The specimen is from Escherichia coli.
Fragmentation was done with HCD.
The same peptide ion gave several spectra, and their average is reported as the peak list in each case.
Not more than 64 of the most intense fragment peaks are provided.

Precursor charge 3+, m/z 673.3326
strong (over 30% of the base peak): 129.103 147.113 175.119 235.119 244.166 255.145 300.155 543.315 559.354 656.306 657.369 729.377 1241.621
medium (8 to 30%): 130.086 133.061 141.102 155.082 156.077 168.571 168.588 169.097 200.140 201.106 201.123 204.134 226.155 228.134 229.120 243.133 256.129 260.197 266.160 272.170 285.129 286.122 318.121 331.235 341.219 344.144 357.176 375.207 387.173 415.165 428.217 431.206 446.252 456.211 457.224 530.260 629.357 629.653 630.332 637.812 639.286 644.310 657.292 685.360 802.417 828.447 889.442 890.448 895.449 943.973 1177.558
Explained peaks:
| m/z | ion |
|---|---|
| 129.103 | y1-H2O |
| 130.086 | y1-NH3 |
| 147.113 | y1 |
| 201.106 | a2 |
| 260.197 | y2 |
| 286.122 | b3 |
| 300.155 | internal GEI |
| 387.173 | a4 |
| 415.165 | b4 |
| 457.224 | b9-H2O 2+ |
| 543.315 | y5 |
| 629.653 | y18 3+ |
| 685.360 | y13 2+ |
| 729.377 | y7 |
| 802.417 | y15 2+ |
| 828.447 | y8 |
| 895.449 | y17 2+ |
| 943.973 | y18 2+ |
| 1241.621 | y12 |
Candidates:
  MPGEPHKPGC(cam)VVGEPGEIK, probability 99%
PTMs: carbamidomethylation on C10 | Molecular formula: C87H140N24O27S2 | Monoisotopic mass: 2016.9761 Da | Bonds covered: 11 of 18 | Protein match: N-acetylneuraminate anomerase NanQ (nanQ, P45424) | Order taken from the database: P5-H6, P8-V11, G13-E14, P15-E17